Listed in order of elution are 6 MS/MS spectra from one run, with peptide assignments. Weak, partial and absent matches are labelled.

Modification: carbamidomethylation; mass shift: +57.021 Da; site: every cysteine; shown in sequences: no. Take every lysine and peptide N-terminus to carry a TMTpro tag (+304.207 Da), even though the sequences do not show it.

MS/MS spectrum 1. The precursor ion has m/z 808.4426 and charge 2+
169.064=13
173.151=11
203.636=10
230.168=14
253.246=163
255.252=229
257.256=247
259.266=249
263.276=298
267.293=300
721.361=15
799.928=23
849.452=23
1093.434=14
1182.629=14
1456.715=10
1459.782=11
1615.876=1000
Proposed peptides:
1. EASEQTQSK | medium
What each peak is:
169.064=13 unknown
173.151=11 unknown
203.636=10 unknown
230.168=14 unknown
253.246=163 unknown
255.252=229 unknown
257.256=247 unknown
259.266=249 unknown
263.276=298 unknown
267.293=300 unknown
721.361=15 b4
799.928=23 p-NH3^2+
849.452=23 unknown
1093.434=14 unknown
1182.629=14 y8
1456.715=10 unknown
1459.782=11 unknown
1615.876=1000 p

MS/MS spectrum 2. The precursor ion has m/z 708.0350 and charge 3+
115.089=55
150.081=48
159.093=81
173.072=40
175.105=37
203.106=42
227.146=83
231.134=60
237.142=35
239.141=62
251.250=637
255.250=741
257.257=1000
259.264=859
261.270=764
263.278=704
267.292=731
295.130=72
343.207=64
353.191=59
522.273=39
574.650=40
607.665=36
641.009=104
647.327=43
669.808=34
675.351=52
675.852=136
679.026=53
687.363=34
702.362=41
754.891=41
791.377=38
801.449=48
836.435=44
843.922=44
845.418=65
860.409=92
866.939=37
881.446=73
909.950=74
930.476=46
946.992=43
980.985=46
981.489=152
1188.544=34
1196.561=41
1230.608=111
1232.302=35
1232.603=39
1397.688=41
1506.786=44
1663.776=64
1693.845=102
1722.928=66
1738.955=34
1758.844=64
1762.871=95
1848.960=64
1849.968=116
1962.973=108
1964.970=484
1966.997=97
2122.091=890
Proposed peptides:
1. QRPDQEGDKGEAPS | low
What each peak is:
115.089=55 unknown
150.081=48 unknown
159.093=81 unknown
173.072=40 unknown
175.105=37 unknown
203.106=42 unknown
227.146=83 unknown
231.134=60 unknown
237.142=35 unknown
239.141=62 unknown
251.250=637 unknown
255.250=741 unknown
257.257=1000 unknown
259.264=859 unknown
261.270=764 unknown
263.278=704 unknown
267.292=731 unknown
295.130=72 unknown
343.207=64 unknown
353.191=59 unknown
522.273=39 unknown
574.650=40 unknown
607.665=36 unknown
641.009=104 unknown
647.327=43 unknown
669.808=34 unknown
675.351=52 unknown
675.852=136 unknown
679.026=53 unknown
687.363=34 unknown
702.362=41 p-NH3^3+
754.891=41 unknown
791.377=38 unknown
801.449=48 b4
836.435=44 unknown
843.922=44 unknown
845.418=65 y13^2+
860.409=92 unknown
866.939=37 unknown
881.446=73 unknown
909.950=74 unknown
930.476=46 unknown
946.992=43 unknown
980.985=46 unknown
981.489=152 unknown
1188.544=34 unknown
1196.561=41 unknown
1230.608=111 b8
1232.302=35 unknown
1232.603=39 unknown
1397.688=41 unknown
1506.786=44 unknown
1663.776=64 unknown
1693.845=102 unknown
1722.928=66 unknown
1738.955=34 unknown
1758.844=64 unknown
1762.871=95 unknown
1848.960=64 b11
1849.968=116 b11 13C
1962.973=108 unknown
1964.970=484 unknown
1966.997=97 unknown
2122.091=890 p

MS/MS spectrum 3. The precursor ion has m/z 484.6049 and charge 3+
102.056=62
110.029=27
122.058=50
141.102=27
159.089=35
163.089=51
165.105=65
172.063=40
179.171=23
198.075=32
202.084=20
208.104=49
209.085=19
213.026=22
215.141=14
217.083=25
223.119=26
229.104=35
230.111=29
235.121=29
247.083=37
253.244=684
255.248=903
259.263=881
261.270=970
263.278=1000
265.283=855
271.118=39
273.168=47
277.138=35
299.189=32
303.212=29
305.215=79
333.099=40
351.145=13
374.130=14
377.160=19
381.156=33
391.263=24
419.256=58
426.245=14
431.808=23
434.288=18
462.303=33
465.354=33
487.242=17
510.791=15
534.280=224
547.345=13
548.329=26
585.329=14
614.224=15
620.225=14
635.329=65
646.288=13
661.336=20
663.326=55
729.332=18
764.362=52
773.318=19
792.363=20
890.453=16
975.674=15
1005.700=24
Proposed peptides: unidentified

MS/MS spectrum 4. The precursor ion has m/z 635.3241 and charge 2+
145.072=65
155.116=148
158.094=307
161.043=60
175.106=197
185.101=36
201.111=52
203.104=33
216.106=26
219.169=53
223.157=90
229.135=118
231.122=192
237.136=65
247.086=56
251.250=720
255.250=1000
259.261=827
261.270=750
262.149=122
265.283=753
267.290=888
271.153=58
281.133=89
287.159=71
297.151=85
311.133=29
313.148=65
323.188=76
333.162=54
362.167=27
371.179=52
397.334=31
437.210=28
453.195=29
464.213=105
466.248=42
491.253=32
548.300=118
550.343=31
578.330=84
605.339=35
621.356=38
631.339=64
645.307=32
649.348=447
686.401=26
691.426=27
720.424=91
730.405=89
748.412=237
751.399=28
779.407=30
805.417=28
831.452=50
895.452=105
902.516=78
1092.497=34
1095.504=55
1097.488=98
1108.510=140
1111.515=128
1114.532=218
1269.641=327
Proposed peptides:
1. CLLDSDSR | low
What each peak is:
145.072=65 unknown
155.116=148 unknown
158.094=307 y1-NH3
161.043=60 unknown
175.106=197 unknown
185.101=36 unknown
201.111=52 unknown
203.104=33 unknown
216.106=26 unknown
219.169=53 unknown
223.157=90 unknown
229.135=118 unknown
231.122=192 unknown
237.136=65 unknown
247.086=56 unknown
251.250=720 unknown
255.250=1000 unknown
259.261=827 unknown
261.270=750 unknown
262.149=122 y2
265.283=753 unknown
267.290=888 unknown
271.153=58 unknown
281.133=89 unknown
287.159=71 unknown
297.151=85 unknown
311.133=29 unknown
313.148=65 unknown
323.188=76 unknown
333.162=54 unknown
362.167=27 unknown
371.179=52 unknown
397.334=31 unknown
437.210=28 unknown
453.195=29 unknown
464.213=105 y4
466.248=42 unknown
491.253=32 unknown
548.300=118 unknown
550.343=31 a2
578.330=84 b2
605.339=35 unknown
621.356=38 unknown
631.339=64 unknown
645.307=32 unknown
649.348=447 unknown
686.401=26 unknown
691.426=27 b3
720.424=91 unknown
730.405=89 unknown
748.412=237 unknown
751.399=28 unknown
779.407=30 unknown
805.417=28 y7
831.452=50 unknown
895.452=105 unknown
902.516=78 unknown
1092.497=34 unknown
1095.504=55 unknown
1097.488=98 unknown
1108.510=140 unknown
1111.515=128 unknown
1114.532=218 unknown
1269.641=327 unknown

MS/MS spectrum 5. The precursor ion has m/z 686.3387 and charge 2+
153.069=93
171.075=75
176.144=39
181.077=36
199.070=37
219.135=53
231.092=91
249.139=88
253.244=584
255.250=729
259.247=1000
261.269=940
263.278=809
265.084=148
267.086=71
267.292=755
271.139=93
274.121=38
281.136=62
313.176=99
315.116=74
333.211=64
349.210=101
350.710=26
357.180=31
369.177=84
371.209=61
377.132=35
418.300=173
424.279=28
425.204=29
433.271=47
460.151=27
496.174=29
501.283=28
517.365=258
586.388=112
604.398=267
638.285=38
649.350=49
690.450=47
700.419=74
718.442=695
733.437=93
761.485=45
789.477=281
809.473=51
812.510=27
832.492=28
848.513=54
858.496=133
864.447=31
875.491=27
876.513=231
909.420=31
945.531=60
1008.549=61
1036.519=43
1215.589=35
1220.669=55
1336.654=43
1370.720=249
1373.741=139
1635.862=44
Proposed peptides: not identified

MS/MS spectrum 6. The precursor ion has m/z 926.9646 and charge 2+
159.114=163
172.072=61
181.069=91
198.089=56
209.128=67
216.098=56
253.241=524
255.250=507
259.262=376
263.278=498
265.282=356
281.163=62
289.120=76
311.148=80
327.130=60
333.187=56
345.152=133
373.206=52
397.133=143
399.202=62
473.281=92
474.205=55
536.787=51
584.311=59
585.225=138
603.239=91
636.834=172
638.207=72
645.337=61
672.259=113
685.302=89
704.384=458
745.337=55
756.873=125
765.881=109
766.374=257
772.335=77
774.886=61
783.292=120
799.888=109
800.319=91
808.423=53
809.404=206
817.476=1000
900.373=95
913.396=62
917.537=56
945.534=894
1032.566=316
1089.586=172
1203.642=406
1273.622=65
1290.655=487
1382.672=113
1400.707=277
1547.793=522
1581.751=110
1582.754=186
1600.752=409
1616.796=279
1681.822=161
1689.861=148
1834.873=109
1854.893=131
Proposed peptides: unidentified

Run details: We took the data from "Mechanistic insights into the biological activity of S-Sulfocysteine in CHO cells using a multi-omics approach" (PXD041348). Taxon: Cricetulus griseus. Sample conditions: run type: fraction series; strain: CHO-K1 GS; material: cells; extract: tryptic peptides, high pH reversed-phase fraction; fraction: fraction 1. enzyme=trypsin. Instrument used: timsTOF Pro.